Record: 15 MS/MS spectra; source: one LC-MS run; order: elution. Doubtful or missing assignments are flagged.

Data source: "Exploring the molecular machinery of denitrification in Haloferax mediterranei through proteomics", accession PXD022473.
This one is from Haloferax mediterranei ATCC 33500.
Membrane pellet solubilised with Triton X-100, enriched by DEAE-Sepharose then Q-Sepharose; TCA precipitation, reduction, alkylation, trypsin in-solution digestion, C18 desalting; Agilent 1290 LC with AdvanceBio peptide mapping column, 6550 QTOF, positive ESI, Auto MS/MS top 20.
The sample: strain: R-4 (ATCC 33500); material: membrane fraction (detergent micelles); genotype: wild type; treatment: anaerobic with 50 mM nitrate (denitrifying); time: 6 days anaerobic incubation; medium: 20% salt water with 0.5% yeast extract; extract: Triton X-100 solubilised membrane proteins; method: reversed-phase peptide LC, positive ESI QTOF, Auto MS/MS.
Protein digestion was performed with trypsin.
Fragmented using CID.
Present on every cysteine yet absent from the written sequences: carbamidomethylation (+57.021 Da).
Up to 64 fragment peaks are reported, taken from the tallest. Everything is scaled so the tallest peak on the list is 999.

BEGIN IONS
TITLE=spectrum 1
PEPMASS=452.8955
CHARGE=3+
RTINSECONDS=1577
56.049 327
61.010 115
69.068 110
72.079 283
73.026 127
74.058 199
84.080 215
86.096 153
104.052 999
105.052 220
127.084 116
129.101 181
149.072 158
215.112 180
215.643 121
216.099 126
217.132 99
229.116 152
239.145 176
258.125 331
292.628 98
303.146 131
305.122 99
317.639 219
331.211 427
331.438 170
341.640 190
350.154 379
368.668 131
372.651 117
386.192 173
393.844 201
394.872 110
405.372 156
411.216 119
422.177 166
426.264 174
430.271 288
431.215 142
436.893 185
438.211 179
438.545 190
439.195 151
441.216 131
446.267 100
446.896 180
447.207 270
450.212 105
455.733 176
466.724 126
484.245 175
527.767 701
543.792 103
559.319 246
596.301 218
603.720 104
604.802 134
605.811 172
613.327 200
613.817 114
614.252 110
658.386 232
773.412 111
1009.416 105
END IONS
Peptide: MK(+43.01)SGHDVEVVGR [probable, 85%] / (+43.01)-MKSGHDVEVVGR [outside chance, 5%]
The doubt is over which residue is modified.
Matched peaks under the best match: y3 at 331.211, y4 at 430.271, y4++ at 215.643, y5 at 559.319, y6 at 658.386, y7 at 773.412, y8++ at 455.733, y9++ at 484.245, y10++ at 527.767, y11++ at 613.327, b2 at 303.146, b4 at 447.207, b6++ at 350.154, y2-NH3 at 215.112, y11-NH3++ at 604.802, b6-NH3++ at 341.640, precursor-H2O+++ at 446.896, internal VE at 229.116, Imm-V at 72.079, Imm-M at 104.052

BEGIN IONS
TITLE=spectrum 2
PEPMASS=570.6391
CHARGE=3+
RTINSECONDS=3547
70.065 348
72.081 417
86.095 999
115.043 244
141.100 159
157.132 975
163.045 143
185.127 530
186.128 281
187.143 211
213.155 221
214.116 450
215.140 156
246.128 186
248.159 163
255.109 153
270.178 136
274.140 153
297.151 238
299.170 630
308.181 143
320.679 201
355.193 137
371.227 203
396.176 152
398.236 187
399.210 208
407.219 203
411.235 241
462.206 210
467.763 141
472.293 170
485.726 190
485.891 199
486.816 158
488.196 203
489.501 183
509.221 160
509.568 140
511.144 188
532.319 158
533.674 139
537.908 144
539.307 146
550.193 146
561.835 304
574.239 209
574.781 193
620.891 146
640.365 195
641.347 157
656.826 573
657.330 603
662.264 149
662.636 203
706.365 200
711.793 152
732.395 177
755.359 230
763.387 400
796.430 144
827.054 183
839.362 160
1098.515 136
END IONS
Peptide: ALNVTLEDDVTGAHVR [uncertain, 45%] / none of these [uncertain, 55%]
Matched peaks: y5 at 539.307, y6 at 640.365, y6++ at 320.679, y10 at 1098.515, y12++ at 656.826, y13++ at 706.365, y14++ at 763.387, b2 at 185.127, b3 at 299.170, b4 at 398.236, a2 at 157.132, Imm-V at 72.081, Imm-L/I at 86.095, y12++ 13C at 657.330

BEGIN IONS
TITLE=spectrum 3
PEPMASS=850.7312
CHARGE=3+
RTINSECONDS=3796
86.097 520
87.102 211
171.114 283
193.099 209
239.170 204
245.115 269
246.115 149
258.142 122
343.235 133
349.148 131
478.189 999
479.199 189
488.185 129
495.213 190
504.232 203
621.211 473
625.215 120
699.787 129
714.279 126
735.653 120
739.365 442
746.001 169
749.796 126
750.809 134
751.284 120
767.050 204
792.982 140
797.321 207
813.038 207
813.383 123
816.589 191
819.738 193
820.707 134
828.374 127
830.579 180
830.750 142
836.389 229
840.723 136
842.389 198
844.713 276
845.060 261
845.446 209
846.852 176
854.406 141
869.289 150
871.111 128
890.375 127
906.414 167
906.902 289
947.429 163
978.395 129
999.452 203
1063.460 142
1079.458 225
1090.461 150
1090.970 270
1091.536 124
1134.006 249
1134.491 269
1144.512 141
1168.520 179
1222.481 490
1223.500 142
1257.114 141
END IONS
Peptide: LGLSGTELSAQTVTYHDPCHLGR and a calcium ion in place of two protons (+37.947 Da), position not fixed by the fragments [uncertain, 40%] / none of these [uncertain, 60%]
Matched peaks: y6 at 739.365, y14++ at 846.852, y15++ at 890.375, y19++ at 1090.461, y20++ at 1134.006, b2 at 171.114, b17++ at 906.414, precursor-H2O+++ at 844.713, precursor-NH3+++ at 845.060, internal GLS at 258.142, Imm-L/I at 86.097, y19++ 13C at 1090.970

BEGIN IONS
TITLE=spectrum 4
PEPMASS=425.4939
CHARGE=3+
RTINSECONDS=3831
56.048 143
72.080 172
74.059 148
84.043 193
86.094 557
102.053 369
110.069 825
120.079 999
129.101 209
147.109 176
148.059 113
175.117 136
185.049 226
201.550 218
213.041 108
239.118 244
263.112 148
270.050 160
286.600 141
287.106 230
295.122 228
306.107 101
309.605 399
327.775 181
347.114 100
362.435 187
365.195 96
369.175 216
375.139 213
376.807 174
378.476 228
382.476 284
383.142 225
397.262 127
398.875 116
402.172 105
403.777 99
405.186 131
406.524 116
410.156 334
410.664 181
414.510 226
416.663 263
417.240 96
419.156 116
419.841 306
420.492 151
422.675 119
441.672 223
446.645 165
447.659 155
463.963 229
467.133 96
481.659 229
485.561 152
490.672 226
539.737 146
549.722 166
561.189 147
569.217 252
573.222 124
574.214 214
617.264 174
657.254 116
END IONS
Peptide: unknown

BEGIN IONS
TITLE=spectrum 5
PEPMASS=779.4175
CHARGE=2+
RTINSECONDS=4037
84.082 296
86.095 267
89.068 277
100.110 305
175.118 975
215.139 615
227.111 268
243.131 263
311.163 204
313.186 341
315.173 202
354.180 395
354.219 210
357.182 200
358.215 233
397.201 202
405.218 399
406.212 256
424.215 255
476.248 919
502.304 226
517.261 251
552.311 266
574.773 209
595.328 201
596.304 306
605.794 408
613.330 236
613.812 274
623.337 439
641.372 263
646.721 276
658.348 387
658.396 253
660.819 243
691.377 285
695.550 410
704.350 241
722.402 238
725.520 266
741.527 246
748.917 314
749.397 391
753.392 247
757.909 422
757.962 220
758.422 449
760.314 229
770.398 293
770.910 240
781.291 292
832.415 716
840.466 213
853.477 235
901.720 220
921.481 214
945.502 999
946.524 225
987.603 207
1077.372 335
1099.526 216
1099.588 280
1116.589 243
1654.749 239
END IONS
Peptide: ELAQK(+43.01)IQEVATER [probable, 90%]
Matched peaks: y1 at 175.118, y4 at 476.248, y6 at 704.350, y7 at 832.415, y8 at 945.502, y9 at 1116.589, y11++ at 658.348, b2 at 243.131, b5 at 613.330, y9-NH3 at 1099.588, b4-H2O at 424.215, b5-H2O at 595.328, b5-NH3 at 596.304, a2 at 215.139, precursor-H2O++ at 770.398, precursor-NH3++ at 770.910, internal LAQ at 313.186, Imm-L/I at 86.095

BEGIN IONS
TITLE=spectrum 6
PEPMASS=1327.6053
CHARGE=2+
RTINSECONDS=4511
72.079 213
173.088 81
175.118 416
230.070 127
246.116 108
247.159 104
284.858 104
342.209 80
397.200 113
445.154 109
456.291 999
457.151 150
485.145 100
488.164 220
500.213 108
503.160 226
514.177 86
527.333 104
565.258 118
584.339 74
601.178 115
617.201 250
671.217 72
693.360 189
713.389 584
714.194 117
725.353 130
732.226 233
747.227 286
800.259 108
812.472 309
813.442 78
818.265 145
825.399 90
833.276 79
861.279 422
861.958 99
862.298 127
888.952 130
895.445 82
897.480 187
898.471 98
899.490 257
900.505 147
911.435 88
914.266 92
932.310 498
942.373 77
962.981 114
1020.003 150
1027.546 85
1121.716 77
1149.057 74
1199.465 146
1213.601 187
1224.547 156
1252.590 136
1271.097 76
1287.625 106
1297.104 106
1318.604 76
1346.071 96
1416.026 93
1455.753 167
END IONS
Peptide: (+43.01)-ADEEEDEAPAVELGEGASVEGAPLAR [probable, 90%]
Matched peaks: y1 at 175.118, y4 at 456.291, y5 at 527.333, y7 at 713.389, y8 at 812.472, y9 at 899.490, y11 at 1027.546, y13 at 1213.601, y15 at 1455.753, y17++ at 813.442, y18++ at 861.958, y19++ at 897.480, b4 at 488.164, b5 at 617.201, b6 at 732.226, b7 at 861.279, b8 at 932.310, b11 at 1199.465, y3-NH3 at 342.209, y19-NH3++ at 888.952, a7 at 833.276, precursor-H2O++ at 1318.604, internal EDEA at 445.154, internal DEEE at 503.160, Imm-V at 72.079

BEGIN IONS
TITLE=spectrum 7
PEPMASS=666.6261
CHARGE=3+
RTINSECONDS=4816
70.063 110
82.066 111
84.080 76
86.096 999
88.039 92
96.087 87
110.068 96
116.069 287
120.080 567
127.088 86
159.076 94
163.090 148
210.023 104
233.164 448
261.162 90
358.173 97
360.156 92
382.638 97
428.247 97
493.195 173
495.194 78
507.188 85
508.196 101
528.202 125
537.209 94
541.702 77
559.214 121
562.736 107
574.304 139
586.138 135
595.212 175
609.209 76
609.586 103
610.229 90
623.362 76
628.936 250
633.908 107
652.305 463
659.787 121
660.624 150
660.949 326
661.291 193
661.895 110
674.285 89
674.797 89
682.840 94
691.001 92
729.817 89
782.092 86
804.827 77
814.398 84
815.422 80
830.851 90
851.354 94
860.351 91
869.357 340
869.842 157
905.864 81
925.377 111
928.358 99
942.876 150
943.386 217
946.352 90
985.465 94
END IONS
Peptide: no reliable match

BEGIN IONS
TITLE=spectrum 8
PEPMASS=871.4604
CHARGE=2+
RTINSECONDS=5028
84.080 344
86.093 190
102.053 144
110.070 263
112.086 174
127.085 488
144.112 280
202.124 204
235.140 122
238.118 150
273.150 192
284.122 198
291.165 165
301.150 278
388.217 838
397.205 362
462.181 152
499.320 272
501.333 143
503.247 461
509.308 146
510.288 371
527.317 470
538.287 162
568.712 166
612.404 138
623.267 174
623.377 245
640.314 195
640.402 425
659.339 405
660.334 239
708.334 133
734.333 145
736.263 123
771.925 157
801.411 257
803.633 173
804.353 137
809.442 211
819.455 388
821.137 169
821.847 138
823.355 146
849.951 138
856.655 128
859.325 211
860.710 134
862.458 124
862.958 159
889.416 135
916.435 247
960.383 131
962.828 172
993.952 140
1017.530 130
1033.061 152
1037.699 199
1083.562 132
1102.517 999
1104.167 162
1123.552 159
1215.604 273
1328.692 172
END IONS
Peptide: K(+43.01)ELLIWDAAGVDPSGK [favoured, 80%] / (+43.01)-KELLIWDAAGVDPSGK [outside chance, 10%]
The doubt is over which residue is modified.
Matched peaks under the best match: y3 at 291.165, y4 at 388.217, y5 at 503.247, y7 at 659.339, y9 at 801.411, y10 at 916.435, y11 at 1102.517, y12 at 1215.604, y13 at 1328.692, b2 at 301.150, b4 at 527.317, b5 at 640.402, b2-NH3 at 284.122, b3-NH3 at 397.205, b4-H2O at 509.308, b4-NH3 at 510.288, b5-NH3 at 623.377, a1 at 144.112, a5 at 612.404, precursor-H2O++ at 862.458, precursor-NH3++ at 862.958, Imm-K-NH3 at 84.080

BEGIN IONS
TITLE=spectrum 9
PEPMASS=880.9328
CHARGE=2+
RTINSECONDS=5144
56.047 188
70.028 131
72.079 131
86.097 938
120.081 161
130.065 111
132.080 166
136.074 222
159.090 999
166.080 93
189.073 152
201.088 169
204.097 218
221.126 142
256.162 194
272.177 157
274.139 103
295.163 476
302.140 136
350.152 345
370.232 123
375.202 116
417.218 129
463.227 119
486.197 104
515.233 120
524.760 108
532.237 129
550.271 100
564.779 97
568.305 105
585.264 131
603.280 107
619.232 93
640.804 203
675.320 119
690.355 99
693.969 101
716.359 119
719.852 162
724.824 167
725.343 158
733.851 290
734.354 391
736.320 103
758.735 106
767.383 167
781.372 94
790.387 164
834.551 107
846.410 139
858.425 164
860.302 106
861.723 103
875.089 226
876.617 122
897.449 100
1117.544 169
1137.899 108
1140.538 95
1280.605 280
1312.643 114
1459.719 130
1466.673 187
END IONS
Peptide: EATFTADKPGVYWIY [secure, 99%]
Matched peaks: y2 at 295.163, y7 at 897.449, y11 at 1312.643, y12 at 1459.719, b2 at 201.088, b3 at 302.140, b7 at 736.320, b11 at 1117.544, b12 at 1280.605, b12++ at 640.804, b13 at 1466.673, b13++ at 733.851, b14++ at 790.387, b5-H2O at 532.237, b6-H2O at 603.280, b8-H2O at 846.410, b11-H2O++ at 550.271, b13-NH3++ at 725.343, b14-H2O++ at 781.372, a3 at 274.139, Imm-V at 72.079, Imm-L/I at 86.097, Imm-F at 120.081, Imm-Y at 136.074, Imm-W at 159.090, b13++ 13C at 734.354

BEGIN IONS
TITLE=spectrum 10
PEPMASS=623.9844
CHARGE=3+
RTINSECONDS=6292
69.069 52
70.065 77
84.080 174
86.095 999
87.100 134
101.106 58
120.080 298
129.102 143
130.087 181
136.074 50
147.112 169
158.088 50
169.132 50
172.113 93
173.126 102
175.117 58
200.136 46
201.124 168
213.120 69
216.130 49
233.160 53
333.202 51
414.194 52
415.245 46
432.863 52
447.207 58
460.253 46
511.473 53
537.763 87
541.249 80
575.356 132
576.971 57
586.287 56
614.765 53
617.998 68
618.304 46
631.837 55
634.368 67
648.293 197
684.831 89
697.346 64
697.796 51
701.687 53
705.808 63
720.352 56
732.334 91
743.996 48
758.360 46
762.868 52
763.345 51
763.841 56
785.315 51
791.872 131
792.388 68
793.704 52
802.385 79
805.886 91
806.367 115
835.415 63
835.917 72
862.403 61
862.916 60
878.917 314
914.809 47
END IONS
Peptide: LSFEVQLPEVDPAFIK, carrying a calcium ion in place of two protons (+37.947 Da) at an undetermined site [uncertain, 40%] / none of these [uncertain, 60%]
Matched peaks: y1 at 147.112, y5 at 575.356, y12++ at 697.346, y14++ at 835.415, y15++ at 878.917, y15+++ at 586.287, b2 at 201.124, y1-H2O at 129.102, y1-NH3 at 130.087, a2 at 173.126, precursor-NH3+++ at 618.304, Imm-P at 70.065, Imm-K-NH3 at 84.080, Imm-L/I at 86.095, Imm-K at 101.106, Imm-F at 120.080, Imm-L/I 13C at 87.100, y14++ 13C at 835.917

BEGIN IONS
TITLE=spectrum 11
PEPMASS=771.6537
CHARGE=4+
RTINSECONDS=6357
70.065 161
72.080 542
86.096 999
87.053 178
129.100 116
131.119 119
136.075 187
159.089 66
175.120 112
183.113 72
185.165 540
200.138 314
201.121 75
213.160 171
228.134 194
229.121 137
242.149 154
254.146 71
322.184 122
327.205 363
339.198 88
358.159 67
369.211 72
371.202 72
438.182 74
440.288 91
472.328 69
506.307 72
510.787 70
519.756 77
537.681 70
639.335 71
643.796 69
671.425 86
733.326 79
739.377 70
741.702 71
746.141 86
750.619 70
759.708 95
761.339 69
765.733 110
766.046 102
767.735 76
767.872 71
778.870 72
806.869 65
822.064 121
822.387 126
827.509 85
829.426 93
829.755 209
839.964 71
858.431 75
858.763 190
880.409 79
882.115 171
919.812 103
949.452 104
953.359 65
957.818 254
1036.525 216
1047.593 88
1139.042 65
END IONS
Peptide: LVNLASPIALGHPVEVMDQSFGVQAVVVR + a calcium ion in place of two protons (+37.947 Da) (site open) [uncertain, 40%] / none of these [uncertain, 60%]
Matched peaks: y1 at 175.120, y4 at 472.328, y6 at 671.425, y8 at 827.509, y17++ at 949.452, y23+++ at 829.426, y24+++ at 858.431, y25+++ at 882.115, y26+++ at 919.812, y27+++ at 957.818, b2 at 213.160, b3 at 327.205, b4 at 440.288, a2 at 185.165, internal NL-CO at 200.138, internal NL at 228.134, internal ALG at 242.149, Imm-P at 70.065, Imm-V at 72.080, Imm-L/I at 86.096, y23+++ 13C at 829.755, y24+++ 13C at 858.763

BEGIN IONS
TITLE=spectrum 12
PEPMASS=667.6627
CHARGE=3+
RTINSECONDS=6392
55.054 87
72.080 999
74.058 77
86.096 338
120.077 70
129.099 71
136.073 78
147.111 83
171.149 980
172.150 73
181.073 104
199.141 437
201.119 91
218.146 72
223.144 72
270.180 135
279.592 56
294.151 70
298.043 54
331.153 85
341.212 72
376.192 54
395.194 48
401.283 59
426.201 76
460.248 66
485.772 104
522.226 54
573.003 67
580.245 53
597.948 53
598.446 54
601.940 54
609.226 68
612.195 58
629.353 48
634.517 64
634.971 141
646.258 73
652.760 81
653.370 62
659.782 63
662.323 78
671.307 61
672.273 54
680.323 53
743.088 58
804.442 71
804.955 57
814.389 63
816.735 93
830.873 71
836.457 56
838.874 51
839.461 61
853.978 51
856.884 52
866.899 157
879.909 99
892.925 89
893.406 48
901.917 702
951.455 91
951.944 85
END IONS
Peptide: VVAASVDTFLHYAEEIAK + a calcium ion in place of two protons (+37.947 Da) (site open) [outside chance, 30%] / none of these [favoured, 70%]
Matched peaks: y1 at 147.111, y1++ at 74.058, y2 at 218.146, y11++ at 680.323, y14++ at 830.873, y16++ at 901.917, y17++ at 951.455, b2 at 199.141, b3 at 270.180, b4 at 341.212, y2-NH3 at 201.119, y11-H2O++ at 671.307, y16-H2O++ at 892.925, y16-NH3++ at 893.406, a2 at 171.149, Imm-V at 72.080, Imm-L/I at 86.096, Imm-F at 120.077, Imm-Y at 136.073

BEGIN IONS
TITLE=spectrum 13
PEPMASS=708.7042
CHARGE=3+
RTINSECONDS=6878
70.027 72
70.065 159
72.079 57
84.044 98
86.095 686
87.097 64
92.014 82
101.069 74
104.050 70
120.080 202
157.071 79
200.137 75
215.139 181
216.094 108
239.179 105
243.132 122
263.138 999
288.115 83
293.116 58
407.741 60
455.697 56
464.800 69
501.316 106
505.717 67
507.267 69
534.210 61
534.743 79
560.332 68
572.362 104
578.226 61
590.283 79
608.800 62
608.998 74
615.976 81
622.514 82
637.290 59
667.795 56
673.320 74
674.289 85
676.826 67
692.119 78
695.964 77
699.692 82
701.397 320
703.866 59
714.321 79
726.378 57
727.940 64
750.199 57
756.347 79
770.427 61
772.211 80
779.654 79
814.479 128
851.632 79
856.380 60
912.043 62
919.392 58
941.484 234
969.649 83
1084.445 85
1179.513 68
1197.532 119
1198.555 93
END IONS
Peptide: ELSQEFAEAGLILEAVQVR + a sodium ion in place of a proton (+21.982 Da) (site open) [uncertain, 40%] / none of these [uncertain, 60%]
Matched peaks: y4 at 501.316, y5 at 572.362, y6 at 701.397, y7 at 814.479, y7++ at 407.741, y17++ at 941.484, b2 at 243.132, b10 at 1084.445, b11 at 1197.532, b11-H2O at 1179.513, a2 at 215.139, Imm-V at 72.079, Imm-E-H2O at 84.044, Imm-L/I at 86.095, Imm-F at 120.080

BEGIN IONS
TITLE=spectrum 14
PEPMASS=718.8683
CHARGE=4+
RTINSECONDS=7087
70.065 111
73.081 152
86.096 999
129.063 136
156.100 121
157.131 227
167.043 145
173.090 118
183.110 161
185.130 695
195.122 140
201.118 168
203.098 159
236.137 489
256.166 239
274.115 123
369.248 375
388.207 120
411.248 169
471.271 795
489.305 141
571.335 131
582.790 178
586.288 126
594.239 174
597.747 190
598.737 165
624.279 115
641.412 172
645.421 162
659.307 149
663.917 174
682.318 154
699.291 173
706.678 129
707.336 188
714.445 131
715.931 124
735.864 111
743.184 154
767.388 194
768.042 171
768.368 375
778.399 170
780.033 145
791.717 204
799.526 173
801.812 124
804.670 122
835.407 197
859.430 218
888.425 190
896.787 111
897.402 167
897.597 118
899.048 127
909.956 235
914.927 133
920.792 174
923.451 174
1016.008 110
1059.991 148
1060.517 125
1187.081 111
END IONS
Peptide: LALAMALAGSPDLLILDEPSSGLDPAGAR with a calcium ion in place of two protons (+37.947 Da); the site is not settled [uncertain, 40%] / none of these [uncertain, 60%]
Matched peaks: y5 at 471.271, y5++ at 236.137, y6 at 586.288, y12++ at 597.747, y15++ at 768.368, y24++ at 1187.081, b2 at 185.130, b4 at 369.248, b6 at 571.335, a2 at 157.131, internal ALA at 256.166, Imm-P at 70.065, Imm-L/I at 86.096

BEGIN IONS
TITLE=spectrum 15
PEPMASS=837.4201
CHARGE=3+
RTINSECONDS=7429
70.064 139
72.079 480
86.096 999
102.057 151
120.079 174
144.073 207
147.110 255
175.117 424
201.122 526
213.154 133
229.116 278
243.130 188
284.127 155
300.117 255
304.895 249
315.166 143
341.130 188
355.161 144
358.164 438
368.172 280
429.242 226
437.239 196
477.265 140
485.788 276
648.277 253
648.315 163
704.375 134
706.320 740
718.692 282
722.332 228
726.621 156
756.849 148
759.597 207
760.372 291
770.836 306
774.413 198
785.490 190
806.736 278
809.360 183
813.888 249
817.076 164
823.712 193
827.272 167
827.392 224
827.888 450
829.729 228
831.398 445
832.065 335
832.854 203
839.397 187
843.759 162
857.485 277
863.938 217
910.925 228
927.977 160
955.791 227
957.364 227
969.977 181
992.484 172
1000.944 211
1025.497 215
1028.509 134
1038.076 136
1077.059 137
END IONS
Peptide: unidentified